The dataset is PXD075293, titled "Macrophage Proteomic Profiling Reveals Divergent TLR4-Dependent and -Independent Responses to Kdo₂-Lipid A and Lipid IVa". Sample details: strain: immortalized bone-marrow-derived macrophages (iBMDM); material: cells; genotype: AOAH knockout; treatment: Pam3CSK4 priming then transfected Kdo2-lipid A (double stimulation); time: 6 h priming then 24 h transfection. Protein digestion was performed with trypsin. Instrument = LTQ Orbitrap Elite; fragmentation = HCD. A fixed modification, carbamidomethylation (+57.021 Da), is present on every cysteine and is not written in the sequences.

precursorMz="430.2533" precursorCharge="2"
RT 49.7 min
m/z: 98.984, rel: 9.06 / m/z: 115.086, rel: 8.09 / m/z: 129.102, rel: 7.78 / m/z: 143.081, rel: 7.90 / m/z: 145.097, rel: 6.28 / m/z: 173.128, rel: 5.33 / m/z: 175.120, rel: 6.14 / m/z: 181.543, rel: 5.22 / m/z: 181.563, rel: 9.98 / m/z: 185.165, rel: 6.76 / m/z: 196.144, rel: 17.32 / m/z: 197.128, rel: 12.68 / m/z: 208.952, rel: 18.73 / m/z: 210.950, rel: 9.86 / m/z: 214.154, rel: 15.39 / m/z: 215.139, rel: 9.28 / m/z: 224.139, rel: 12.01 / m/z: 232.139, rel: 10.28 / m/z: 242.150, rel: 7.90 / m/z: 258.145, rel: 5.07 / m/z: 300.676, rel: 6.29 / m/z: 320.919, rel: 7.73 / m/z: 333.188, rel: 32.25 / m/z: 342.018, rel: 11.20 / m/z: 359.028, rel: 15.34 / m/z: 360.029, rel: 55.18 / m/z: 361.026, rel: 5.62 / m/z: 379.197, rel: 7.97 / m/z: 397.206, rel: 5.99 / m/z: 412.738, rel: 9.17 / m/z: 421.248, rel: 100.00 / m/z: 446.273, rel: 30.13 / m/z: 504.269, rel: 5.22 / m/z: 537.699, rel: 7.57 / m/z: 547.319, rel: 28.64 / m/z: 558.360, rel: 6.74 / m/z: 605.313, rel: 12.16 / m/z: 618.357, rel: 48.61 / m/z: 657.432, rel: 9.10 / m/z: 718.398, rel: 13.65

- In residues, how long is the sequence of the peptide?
  Residue count: 8.

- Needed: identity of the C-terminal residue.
  Arginine, written R.

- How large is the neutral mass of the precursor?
  858.492 Da; that is (m/z − 1.00728) times 2.

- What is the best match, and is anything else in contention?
  1. QLATLTGR [very strong]

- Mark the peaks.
  y1 175.120, int TL-H2O 197.128, a2 214.154, int TL 215.139, b2-H2O 224.139, y2 232.139, b2 242.150, y6-H2O(2+) 300.676, y3 333.188, b4-NH3 397.206, p-H2O(2+) 421.248, y4 446.273, y5 547.319, y6 618.357

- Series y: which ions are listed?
  y1, y2, y3, y4, y5 and y6.

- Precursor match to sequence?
  The error is -0.3 ppm relative to the theoretical m/z of 430.2534.

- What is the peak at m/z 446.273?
  m/z 446.273 is y4: the last 4 residues (LTGR), charge 1+.